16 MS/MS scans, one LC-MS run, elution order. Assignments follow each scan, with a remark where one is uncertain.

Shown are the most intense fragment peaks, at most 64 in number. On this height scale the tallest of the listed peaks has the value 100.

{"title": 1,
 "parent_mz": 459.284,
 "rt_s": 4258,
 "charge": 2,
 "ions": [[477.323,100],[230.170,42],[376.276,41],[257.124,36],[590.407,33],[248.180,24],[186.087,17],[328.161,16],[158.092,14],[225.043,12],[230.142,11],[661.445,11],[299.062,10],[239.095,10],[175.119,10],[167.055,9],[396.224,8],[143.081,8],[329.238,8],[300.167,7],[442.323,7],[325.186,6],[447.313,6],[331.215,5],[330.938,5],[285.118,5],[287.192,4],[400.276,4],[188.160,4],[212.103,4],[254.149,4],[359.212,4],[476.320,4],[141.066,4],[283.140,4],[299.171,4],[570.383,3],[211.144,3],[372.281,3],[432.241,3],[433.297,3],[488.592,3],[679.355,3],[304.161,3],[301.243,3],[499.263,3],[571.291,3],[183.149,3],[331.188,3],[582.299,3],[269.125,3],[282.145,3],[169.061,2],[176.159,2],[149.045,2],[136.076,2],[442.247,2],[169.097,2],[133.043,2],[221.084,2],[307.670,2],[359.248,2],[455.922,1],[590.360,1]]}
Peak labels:
y(1) +K(tmt)	376.276
y(2) +T	477.323
y(3) +I	590.407
y(4) +A	661.445
b(2) +AA	143.081
b(3) +N	257.124
b(4) +A	328.161
y(1)-17	359.248
a(4)	300.167
AN-28 internal	158.092
AN internal	186.087
NAI internal	299.171
intact tag	230.170
Call: AANAITK(tmt) (95%)

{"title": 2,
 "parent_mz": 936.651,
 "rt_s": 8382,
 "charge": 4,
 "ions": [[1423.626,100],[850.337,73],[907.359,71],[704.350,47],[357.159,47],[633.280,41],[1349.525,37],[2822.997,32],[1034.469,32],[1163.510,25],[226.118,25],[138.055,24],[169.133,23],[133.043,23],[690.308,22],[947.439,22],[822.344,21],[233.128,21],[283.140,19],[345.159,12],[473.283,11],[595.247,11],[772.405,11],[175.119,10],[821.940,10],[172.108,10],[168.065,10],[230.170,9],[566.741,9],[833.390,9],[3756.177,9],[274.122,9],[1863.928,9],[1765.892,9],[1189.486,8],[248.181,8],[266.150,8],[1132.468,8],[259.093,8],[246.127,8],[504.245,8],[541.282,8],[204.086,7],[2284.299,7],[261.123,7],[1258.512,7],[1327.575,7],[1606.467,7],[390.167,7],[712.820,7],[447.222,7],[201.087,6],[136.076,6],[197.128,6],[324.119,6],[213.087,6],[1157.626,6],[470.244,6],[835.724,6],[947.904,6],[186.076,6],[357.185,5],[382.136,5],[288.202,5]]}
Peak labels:
y(1) +R	175.119
y(2) +L	288.202
y(4) +GQ	473.283
y(6) +AC(cam)	704.350
y(7) +E	833.390
y(8) +N	947.439
y(9) +S	1034.469
y(10) +E	1163.510
y(12) +PY	1423.626
b(2) +(tmt)-GC(cam)	447.222
b(3) +G	504.245
b(4) +E	633.280
b(5) +G	690.308
b(6) +C(cam)	850.337
b(7) +G	907.359
b(9) +PQ	1132.468
b(10) +G	1189.486
b(11) +C(cam)	1349.525
a(6)	822.344
PV-28 internal	169.133
PV internal	197.128
AE internal	201.087
PQ internal	226.118
PY-28 internal	233.128
C(cam)L-28 internal	246.127
EE internal	259.093
PY internal	261.123
C(cam)L internal	274.122
GPQ internal	283.140
C(cam)LA internal	345.159
C(cam)PV internal	357.159
PYE internal	390.167
PVC(cam)L internal	470.244
PVC(cam)LA internal	541.282
imm(C(cam))	133.043
imm(Y)	136.076
intact tag	230.170
Call: (tmt)-GC(cam)GEGC(cam)GPQGC(cam)PVC(cam)LAEETAPYESNEAC(cam)GQLR via the M+1 peak (99%)

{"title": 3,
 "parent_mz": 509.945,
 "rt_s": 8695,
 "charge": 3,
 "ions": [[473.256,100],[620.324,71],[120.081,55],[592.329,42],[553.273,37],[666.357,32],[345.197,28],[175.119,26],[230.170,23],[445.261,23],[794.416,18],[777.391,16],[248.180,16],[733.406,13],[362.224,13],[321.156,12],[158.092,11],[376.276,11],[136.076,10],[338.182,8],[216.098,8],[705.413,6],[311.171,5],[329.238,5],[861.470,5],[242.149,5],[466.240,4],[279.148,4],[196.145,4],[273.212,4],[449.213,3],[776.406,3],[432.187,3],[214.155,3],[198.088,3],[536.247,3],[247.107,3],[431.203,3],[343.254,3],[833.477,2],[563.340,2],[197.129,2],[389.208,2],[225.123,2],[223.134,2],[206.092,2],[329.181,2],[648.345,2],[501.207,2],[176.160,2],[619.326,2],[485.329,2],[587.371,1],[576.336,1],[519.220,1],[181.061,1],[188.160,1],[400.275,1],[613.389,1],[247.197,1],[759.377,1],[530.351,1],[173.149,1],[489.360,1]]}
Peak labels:
y(1) +R	175.119
y(2) +Y	338.182
y(3) +Q	466.240
y(4) +S	553.273
y(5) +L	666.357
y(6) +Q	794.416
b(1) +(tmt)-D	345.197
b(2) +Q	473.256
b(3) +F	620.324
b(4) +L	733.406
b(5) +Q	861.470
y(1)-17	158.092
y(2)-17	321.156
y(3)-17	449.213
y(4)-17	536.247
y(5)-18	648.345
y(6)-18	776.406
y(6)-17	777.391
a(2)	445.261
a(3)	592.329
a(4)	705.413
a(5)	833.477
SQ-18 internal	198.088
LQ-28 internal	214.155
SQ internal	216.098
LQ internal	242.149
QLS-18 internal	311.171
QLS internal	329.181
imm(F)	120.081
imm(Y)	136.076
intact tag	230.170
Call: (tmt)-DQFLQLSQYR via the M+1 peak (99%)

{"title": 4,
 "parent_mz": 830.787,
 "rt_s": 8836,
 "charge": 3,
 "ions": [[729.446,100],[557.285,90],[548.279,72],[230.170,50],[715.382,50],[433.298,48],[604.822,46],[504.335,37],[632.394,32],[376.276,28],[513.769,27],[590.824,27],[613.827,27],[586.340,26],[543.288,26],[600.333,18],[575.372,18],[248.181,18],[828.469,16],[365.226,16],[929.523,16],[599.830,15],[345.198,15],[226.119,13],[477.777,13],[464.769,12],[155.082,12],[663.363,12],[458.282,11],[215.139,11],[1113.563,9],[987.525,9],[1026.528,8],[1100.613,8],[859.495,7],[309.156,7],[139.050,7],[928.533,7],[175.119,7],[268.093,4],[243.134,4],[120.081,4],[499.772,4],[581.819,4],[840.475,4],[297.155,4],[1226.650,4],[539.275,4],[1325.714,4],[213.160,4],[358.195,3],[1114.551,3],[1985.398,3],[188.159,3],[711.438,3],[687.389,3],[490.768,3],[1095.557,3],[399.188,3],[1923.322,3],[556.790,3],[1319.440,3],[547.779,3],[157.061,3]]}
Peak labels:
y(1) +K(tmt)	376.276
y(2) +G	433.298
y(3) +A	504.335
y(4) +A	575.372
y(5) +G	632.394
y(6) +P	729.446
y(6)^2+	365.226
y(8) +EE	987.525
y(9) +L	1100.613
b(1) +(tmt)-D	345.198
b(2) +L	458.282
b(3) +Q	586.340
b(4) +E	715.382
b(5) +I	828.469
y(7)-18	840.475
b(7)-64	1026.528
b(8)-64	1113.563
b(9)-64	1226.650
b(10)-64	1325.714
a(4)	687.389
PGA internal	226.119
PGAA internal	297.155
intact tag	230.170
Call: (tmt)-DLQEIM(ox)DSLVLEEPGAAGK(tmt) via the M+1 peak (90%)

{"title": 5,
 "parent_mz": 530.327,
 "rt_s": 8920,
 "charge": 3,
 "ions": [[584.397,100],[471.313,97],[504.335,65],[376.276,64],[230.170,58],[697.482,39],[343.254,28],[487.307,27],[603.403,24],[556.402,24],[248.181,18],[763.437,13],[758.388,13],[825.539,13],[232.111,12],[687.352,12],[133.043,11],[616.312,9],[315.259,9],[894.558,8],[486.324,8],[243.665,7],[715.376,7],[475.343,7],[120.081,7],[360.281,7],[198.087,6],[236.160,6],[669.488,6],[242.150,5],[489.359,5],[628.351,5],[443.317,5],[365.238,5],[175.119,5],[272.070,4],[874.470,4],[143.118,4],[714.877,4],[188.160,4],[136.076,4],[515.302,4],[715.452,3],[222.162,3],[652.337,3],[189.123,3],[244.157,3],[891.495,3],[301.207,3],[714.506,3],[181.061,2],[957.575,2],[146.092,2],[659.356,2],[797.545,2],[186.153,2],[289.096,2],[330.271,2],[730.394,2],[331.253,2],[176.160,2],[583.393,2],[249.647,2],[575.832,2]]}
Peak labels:
y(1) +K(tmt)	376.276
y(2) +Q	504.335
y(3) +V	603.403
y(4) +C(cam)	763.437
y(5) +Q	891.495
b(1) +(tmt)-I	343.254
b(2) +Q	471.313
b(3) +L	584.397
b(4) +L	697.482
b(5) +Q	825.539
y(2)-18	486.324
y(2)-17	487.307
y(2)-17^2+	244.157
y(5)-17	874.470
a(1)	315.259
a(2)	443.317
a(3)	556.402
a(4)	669.488
a(5)	797.545
QL internal	242.150
QC(cam) internal	289.096
imm(C(cam))	133.043
intact tag	230.170
Call: (tmt)-IQLLQC(cam)VQK(tmt) via the M+1 peak (99%)

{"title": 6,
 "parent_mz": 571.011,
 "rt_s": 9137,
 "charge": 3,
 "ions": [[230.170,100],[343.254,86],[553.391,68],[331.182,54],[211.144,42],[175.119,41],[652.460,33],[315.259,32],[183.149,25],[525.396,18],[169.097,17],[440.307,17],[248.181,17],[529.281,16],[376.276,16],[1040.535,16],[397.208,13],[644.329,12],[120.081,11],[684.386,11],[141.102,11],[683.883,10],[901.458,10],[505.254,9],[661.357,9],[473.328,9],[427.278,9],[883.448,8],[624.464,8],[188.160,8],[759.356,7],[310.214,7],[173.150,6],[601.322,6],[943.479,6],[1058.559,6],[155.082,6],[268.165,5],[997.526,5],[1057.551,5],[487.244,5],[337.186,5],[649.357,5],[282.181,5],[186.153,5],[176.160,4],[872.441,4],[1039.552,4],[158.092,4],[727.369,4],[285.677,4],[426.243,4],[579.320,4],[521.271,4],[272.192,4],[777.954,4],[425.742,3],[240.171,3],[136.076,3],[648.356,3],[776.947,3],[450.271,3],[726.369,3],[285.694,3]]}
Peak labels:
y(1) +R	175.119
y(5)	661.357
y(5)^2+	331.182
y(9)	1057.551
y(9)^2+	529.281
y(12)^2+ +PLV	683.883
b(1) +(tmt)-L	343.254
b(2) +P	440.307
b(3) +L	553.391
b(4) +V	652.460
y(1)-17	158.092
y(3)-17	427.278
y(5)-17	644.329
y(6)-17	759.356
y(7)-17	872.441
y(8)-17	943.479
y(9)-18	1039.552
y(9)-17	1040.535
a(1)	315.259
a(3)	525.396
a(4)	624.464
PA-28 internal	141.102
PA internal	169.097
PL-28 internal	183.149
PL internal	211.144
VPA internal	268.165
PAL internal	282.181
PLV internal	310.214
PALD internal	397.208
GC(cam)LR internal	487.244
intact tag	230.170
y(12)^2+ 13C	684.386
y(9) 13C	1058.559
Call: (tmt)-LPLVPALDGC(cam)LRR via the M+2 peak (99%)

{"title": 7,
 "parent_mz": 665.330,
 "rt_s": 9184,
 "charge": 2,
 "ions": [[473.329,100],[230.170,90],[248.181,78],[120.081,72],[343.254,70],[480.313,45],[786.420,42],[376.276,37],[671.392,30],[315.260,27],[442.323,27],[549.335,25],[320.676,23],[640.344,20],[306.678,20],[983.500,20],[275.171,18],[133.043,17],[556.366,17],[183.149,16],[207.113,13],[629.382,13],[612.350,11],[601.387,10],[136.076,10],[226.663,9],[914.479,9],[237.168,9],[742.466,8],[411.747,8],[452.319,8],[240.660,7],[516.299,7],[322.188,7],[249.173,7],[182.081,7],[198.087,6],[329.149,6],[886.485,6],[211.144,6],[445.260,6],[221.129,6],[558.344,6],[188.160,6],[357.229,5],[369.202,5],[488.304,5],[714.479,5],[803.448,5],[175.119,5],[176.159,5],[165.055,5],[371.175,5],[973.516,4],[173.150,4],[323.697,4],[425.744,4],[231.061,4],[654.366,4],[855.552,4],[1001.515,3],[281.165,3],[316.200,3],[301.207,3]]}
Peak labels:
y(1) +Y	182.081
y(2) +F	329.149
b(1) +(tmt)-I	343.254
b(2) +V	442.323
b(3) +N	556.366
b(4) +D	671.392
b(5) +D	786.420
b(6) +Q	914.479
b(7) +S	1001.515
b(4)-17	654.366
b(7)-18	983.500
a(1)	315.260
a(6)	886.485
a(7)	973.516
imm(F)	120.081
imm(Y)	136.076
intact tag	230.170
Call: (tmt)-IVNDDQSFY (99%)

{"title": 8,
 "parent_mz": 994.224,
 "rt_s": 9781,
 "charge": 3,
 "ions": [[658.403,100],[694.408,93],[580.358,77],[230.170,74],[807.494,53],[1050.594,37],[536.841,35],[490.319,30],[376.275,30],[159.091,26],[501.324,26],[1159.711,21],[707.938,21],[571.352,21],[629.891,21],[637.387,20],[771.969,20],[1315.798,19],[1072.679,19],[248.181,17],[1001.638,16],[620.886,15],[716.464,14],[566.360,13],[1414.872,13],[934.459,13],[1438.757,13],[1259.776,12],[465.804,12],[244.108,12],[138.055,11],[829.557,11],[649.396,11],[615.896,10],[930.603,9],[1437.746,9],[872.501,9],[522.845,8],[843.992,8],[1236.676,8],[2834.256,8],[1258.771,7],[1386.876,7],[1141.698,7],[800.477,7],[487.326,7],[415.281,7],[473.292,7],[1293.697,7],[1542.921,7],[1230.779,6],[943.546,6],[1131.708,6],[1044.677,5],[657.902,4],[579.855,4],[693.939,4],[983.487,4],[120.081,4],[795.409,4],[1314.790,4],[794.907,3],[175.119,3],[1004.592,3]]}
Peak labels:
y(1) +K(tmt)	376.275
y(2) +N	490.319
y(3) +F	637.387
y(4) +G	694.408
y(5) +L	807.494
y(7) +GW	1050.594
y(8) +W	1236.676
y(9) +G	1293.697
y(11) +GS	1437.746
b(2) +(tmt)-EK(tmt)	716.464
b(3) +L	829.557
b(3)^2+	415.281
b(4) +T	930.603
b(4)^2+	465.804
b(5) +A	1001.638
b(5)^2+	501.324
b(6) +A	1072.679
b(6)^2+	536.841
b(7) +S	1159.711
b(7)^2+	580.358
b(8) +V	1258.771
b(8)^2+	629.891
b(9) +G	1315.798
b(9)^2+	658.403
b(10) +V	1414.872
b(10)^2+	707.938
b(11) +Q	1542.921
b(11)^2+	771.969
b(12)^2+ +G	800.477
b(13)^2+ +S	843.992
b(14)^2+ +G	872.501
y(2)-17	473.292
b(7)-18	1141.698
b(7)-18^2+	571.352
b(8)-18^2+	620.886
b(9)-18^2+	649.396
a(6)	1044.677
a(7)	1131.708
a(8)	1230.779
a(10)	1386.876
GW internal	244.108
imm(F)	120.081
imm(W)	159.091
intact tag	230.170
b(8) 13C	1259.776
y(11) 13C	1438.757
Call: (tmt)-EK(tmt)LTAASVGVQGSGWGWLGFNK(tmt) via the M+1 peak (99%)

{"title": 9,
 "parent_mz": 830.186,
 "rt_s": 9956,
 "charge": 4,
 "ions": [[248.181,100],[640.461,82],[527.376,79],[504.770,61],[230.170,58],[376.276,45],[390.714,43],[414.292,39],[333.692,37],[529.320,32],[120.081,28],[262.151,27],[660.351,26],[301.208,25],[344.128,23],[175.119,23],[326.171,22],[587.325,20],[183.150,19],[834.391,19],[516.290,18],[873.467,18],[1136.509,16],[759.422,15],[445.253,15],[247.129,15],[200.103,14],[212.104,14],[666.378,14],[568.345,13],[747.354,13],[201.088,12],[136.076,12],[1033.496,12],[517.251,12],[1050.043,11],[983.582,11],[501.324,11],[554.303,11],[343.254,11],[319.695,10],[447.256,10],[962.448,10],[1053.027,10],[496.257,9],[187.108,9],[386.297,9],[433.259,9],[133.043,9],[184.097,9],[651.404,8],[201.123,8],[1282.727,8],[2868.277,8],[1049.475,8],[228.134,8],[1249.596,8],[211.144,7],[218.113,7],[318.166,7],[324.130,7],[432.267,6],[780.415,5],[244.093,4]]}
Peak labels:
y(1) +R	175.119
y(4) +AAQ	445.253
y(5) +A	516.290
y(6) +A	587.325
y(7) +C(cam)	747.354
y(8) +S	834.391
y(10) +GA	962.448
y(11) +S	1049.475
y(12) +S	1136.509
y(13) +L	1249.596
imm(C(cam))	133.043
intact tag	230.170
Call: (tmt)-GRAILLPM(ox)DLDAHISSMLSSGASC(cam)AAAAQR via the M+2 peak (60%); (tmt)-GRAILLPMDLDAHISSM(ox)LSSGASC(cam)AAAAQR via the M+2 peak (25%)
The site of the modification is ambiguous.

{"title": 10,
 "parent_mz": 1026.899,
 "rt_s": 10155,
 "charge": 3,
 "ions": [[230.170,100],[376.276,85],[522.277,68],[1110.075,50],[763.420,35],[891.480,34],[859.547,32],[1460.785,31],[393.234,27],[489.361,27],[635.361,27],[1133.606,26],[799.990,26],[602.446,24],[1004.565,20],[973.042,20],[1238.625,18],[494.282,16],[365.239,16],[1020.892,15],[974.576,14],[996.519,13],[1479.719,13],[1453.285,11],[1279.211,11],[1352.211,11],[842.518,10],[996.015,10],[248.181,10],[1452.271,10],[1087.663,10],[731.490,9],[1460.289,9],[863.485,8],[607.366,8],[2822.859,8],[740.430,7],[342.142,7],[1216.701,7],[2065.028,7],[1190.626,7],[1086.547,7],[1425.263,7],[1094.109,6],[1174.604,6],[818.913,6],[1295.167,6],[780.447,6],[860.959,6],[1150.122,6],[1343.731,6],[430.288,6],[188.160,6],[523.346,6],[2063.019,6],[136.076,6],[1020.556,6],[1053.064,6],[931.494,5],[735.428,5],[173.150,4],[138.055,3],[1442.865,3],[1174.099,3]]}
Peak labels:
y(1) +K(tmt)	376.276
y(2) +I	489.361
y(3) +L	602.446
y(4) +E	731.490
y(5) +Q	859.547
y(6) +D	974.576
y(7) +L	1087.663
y(8) +E	1216.701
y(10) +IL	1442.865
y(11)^2+ +R	799.990
y(15)^2+	973.042
y(17)^2+ +LE	1094.109
b(1) +(tmt)-Y	393.234
b(2) +E	522.277
b(3) +L	635.361
b(4) +Q	763.420
b(5) +Q	891.480
b(6) +L	1004.565
b(7) +E	1133.606
b(8) +G	1190.626
b(11) +SSD	1479.719
b(14)^2+ +RIL	931.494
b(15)^2+ +E	996.015
b(17)^2+ +LD	1110.075
b(18)^2+ +Q	1174.099
b(19)^2+ +E	1238.625
b(20)^2+ +L	1295.167
y(5)-17	842.518
a(1)	365.239
a(2)	494.282
a(3)	607.366
a(4)	735.428
a(5)	863.485
precursor-18^3+	1020.556
precursor-17^3+	1020.892
imm(Y)	136.076
intact tag	230.170
b(15)^2+ 13C	996.519
b(18)^2+ 13C	1174.604
Call: (tmt)-YELQQLEGSSDRILELDQELIK(tmt) via the M+1 peak (99%)

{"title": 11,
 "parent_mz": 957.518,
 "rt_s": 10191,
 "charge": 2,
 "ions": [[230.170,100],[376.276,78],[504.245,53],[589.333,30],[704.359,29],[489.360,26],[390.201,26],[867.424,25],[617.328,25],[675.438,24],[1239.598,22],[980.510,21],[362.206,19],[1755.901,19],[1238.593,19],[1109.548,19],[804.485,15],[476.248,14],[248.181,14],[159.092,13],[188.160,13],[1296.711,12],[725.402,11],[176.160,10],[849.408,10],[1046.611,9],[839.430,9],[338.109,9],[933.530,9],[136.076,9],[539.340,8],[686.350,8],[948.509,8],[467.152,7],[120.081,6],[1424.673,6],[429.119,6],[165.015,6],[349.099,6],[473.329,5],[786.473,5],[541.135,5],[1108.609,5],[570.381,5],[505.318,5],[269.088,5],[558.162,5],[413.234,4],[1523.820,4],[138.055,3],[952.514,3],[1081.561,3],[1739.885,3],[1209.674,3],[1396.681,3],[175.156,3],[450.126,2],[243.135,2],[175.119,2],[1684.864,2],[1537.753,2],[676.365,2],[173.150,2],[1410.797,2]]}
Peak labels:
y(1) +K(tmt)	376.276
y(2) +L	489.360
y(3) +W	675.438
y(4) +E	804.485
y(5) +E	933.530
y(6) +L	1046.611
y(7) +Y	1209.674
y(8) +S	1296.711
y(10) +NI	1523.820
b(1) +(tmt)-C(cam)	390.201
b(2) +N	504.245
b(3) +I	617.328
b(4) +S	704.359
b(5) +Y	867.424
b(6) +L	980.510
b(7) +E	1109.548
b(8) +E	1238.593
b(9) +W	1424.673
b(10) +L	1537.753
y(4)-18	786.473
b(4)-18	686.350
b(5)-18	849.408
a(1)	362.206
a(2)	476.248
a(3)	589.333
a(4)	676.365
a(5)	839.430
a(6)	952.514
a(7)	1081.561
a(9)	1396.681
precursor-17^2+	948.509
LE internal	243.135
imm(Y)	136.076
imm(W)	159.092
intact tag	230.170
b(8) 13C	1239.598
Call: (tmt)-C(cam)NISYLEEWLK(tmt) via the M+1 peak (99%)

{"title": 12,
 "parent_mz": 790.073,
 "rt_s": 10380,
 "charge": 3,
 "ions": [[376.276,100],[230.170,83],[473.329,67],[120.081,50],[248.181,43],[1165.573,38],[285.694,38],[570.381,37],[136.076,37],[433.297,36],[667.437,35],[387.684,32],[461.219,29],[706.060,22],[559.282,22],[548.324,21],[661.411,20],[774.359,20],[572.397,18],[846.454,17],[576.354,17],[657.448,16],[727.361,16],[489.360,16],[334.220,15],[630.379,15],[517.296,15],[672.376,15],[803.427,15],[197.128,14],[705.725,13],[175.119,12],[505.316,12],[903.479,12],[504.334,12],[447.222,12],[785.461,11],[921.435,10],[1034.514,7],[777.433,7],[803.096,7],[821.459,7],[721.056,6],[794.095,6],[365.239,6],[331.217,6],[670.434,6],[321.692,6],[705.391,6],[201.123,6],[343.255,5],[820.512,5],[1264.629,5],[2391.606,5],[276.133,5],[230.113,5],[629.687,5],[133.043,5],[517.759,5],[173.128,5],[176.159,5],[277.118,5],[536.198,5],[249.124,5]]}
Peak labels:
y(1) +K(tmt)	376.276
y(2) +P	473.329
y(3) +P	570.381
y(3)^2+	285.694
y(4) +P	667.437
y(4)^2+	334.220
b(1) +(tmt)-T	331.217
b(2) +W	517.296
b(3) +L	630.379
b(5) +TN(deam)	846.454
b(6) +G	903.479
b(8) +FD	1165.573
b(9) +V	1264.629
imm(F)	120.081
imm(C(cam))	133.043
intact tag	230.170
Call: (tmt)-TWLTN(deam)GFDVFEC(cam)PPPK(tmt) via the M+1 peak (55%)

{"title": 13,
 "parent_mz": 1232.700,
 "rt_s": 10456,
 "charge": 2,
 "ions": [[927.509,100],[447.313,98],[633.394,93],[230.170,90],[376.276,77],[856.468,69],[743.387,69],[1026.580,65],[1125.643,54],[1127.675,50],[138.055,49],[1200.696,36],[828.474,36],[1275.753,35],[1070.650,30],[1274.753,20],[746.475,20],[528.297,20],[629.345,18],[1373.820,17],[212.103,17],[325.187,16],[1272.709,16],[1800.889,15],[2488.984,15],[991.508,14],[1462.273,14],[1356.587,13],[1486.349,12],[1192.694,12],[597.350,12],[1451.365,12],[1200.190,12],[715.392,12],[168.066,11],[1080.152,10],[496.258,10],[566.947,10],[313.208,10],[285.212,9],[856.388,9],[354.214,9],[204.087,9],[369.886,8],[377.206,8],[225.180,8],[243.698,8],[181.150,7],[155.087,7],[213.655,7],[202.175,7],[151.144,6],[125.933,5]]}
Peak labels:
y(1) +K(tmt)	376.276
y(2) +A	447.313
y(3) +W	633.394
y(4) +L	746.475
y(7) +PNL	1070.650
y(8) +G	1127.675
y(9) +F	1274.753
y(10) +V	1373.820
b(1) +(tmt)-M(ox)	377.206
b(7)	991.508
b(3)-64	528.297
b(4)-64	629.345
b(5)-64	743.387
b(6)-64	856.468
b(7)-64	927.509
b(8)-64	1026.580
b(9)-64	1125.643
b(10)-64	1272.709
precursor-64^2+	1200.190
PNL internal	325.187
intact tag	230.170
precursor-64^2+ 13C	1200.696
y(9) 13C	1275.753
Call: (tmt)-M(ox)TNTNLAVVFGPNLLWAK(tmt) via the M+1 peak (99%)

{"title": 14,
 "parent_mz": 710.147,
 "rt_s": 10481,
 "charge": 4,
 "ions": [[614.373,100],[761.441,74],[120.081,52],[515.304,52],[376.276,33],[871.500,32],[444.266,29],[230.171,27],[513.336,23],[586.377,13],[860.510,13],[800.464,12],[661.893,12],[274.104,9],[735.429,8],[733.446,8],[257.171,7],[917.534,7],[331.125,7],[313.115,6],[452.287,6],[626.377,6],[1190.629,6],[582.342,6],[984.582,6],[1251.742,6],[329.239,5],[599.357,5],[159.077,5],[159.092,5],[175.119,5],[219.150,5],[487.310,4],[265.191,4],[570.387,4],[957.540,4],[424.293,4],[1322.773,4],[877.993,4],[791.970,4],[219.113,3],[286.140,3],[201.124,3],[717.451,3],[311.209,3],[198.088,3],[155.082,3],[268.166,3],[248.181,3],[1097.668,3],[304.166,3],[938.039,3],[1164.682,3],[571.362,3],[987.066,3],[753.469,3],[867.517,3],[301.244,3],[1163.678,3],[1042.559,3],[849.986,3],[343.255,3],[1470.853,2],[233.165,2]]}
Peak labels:
y(1) +K(tmt)	376.276
y(2) +H	513.336
y(2)^2+	257.171
y(4) +WT	800.464
y(5) +A	871.500
y(6) +L	984.582
y(7) +L	1097.668
b(1) +(tmt)-V	329.239
b(2) +D	444.266
b(3) +A	515.304
b(4) +V	614.373
b(5) +F	761.441
b(6) +V	860.510
b(7) +G	917.534
b(10) +TGD	1190.629
y(9)-64	1251.742
y(10)-64	1322.773
a(1)	301.244
a(3)	487.310
a(4)	586.377
a(5)	733.446
GT internal	159.077
FA internal	219.113
TGD internal	274.104
DAV internal	286.140
FVG internal	304.166
GTGD internal	331.125
imm(F)	120.081
imm(W)	159.092
intact tag	230.171
Call: (tmt)-VDAVFVGTGDLFAAM(ox)LLAWTHK(tmt) via the M+1 peak (90%)

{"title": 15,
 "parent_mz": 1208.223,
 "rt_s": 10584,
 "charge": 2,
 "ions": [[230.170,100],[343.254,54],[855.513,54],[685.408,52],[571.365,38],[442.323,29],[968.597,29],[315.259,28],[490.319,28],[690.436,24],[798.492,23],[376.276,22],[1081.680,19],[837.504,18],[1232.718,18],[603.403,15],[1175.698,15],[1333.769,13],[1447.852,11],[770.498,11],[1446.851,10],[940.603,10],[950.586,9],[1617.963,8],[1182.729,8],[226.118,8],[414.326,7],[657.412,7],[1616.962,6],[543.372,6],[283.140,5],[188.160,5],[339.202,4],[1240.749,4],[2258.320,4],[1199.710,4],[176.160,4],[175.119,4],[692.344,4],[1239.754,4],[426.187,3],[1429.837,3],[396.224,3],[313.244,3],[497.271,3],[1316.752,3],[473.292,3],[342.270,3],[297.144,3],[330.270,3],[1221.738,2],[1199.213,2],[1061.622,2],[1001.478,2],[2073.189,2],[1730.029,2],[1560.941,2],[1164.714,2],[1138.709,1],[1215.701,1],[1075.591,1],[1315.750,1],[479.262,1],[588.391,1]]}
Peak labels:
y(1) +K(tmt)	376.276
y(2) +N	490.319
y(3) +L	603.403
y(4) +S	690.436
y(5) +F	837.504
y(6) +L	950.586
y(8) +PQ	1175.698
y(9) +G	1232.718
y(10) +T	1333.769
y(11) +L	1446.851
y(13) +GI	1616.962
y(14) +L	1730.029
b(1) +(tmt)-I	343.254
b(2) +V	442.323
b(3) +E	571.365
b(4) +N	685.408
b(5) +L	798.492
b(6) +G	855.513
b(7) +I	968.597
b(8) +L	1081.680
b(9) +T	1182.729
b(10) +G	1239.754
y(2)-17	473.292
y(7)-17	1061.622
y(9)-17	1215.701
y(10)-18	1315.750
y(10)-17	1316.752
y(11)-17	1429.837
b(9)-18	1164.714
b(10)-18	1221.738
a(1)	315.259
a(2)	414.326
a(3)	543.372
a(4)	657.412
a(5)	770.498
a(7)	940.603
precursor-17^2+	1199.213
PQ internal	226.118
GPQ internal	283.140
PQL internal	339.202
GPQL internal	396.224
intact tag	230.170
precursor-17^2+ 13C	1199.710
b(10) 13C	1240.749
y(11) 13C	1447.852
y(13) 13C	1617.963
Call: (tmt)-IVENLGILTGPQLFSLNK(tmt) via the M+1 peak (99%)

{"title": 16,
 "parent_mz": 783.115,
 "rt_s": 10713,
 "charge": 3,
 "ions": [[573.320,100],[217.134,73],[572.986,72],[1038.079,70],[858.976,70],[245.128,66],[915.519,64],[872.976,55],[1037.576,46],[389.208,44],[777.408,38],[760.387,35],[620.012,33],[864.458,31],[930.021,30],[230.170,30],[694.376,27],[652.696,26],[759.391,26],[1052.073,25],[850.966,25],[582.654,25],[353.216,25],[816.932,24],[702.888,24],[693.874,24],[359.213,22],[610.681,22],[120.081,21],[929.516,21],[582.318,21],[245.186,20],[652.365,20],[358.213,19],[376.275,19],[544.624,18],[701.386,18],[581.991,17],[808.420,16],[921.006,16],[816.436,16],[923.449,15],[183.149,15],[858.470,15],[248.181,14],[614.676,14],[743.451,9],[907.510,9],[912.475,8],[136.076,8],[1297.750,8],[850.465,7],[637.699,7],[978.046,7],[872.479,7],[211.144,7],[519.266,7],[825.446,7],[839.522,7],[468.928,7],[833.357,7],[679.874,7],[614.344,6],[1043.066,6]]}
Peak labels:
y(2) +LL	245.186
b(1) +(tmt)-E	359.213
b(4) +FRD	777.408
b(4)^2+	389.208
b(6)^2+ +YP	519.266
b(11)^2+	816.436
b(12)^2+ +I	872.976
b(13)^2+ +I	929.516
b(14)^2+ +P	978.046
b(4)-18	759.391
b(4)-17	760.387
b(5)-17	923.449
b(9)-17^2+	693.874
b(12)-17^2+	864.458
b(13)-17^2+	921.006
b(15)-17^2+	1043.066
IPF internal	358.213
imm(F)	120.081
imm(Y)	136.076
intact tag	230.170
b(9)-17^2+ 13C	694.376
b(11)^2+ 13C	816.932
b(13)^2+ 13C	930.021
Call: (tmt)-EFRDYPPLRMPIIPFLL via the M+1 peak (99%)

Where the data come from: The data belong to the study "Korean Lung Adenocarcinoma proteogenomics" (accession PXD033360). The sample derives from Homo sapiens. Experimental condition: material: lung tissue; clinical group: never-smoker lung adenocarcinoma without EGFR or ALK alteration; extract: tryptic peptides, high-pH reversed-phase fraction, global proteome; fraction: 3. Digestion was done with trypsin. The instrument in this experiment was Q Exactive; ions were fragmented by HCD.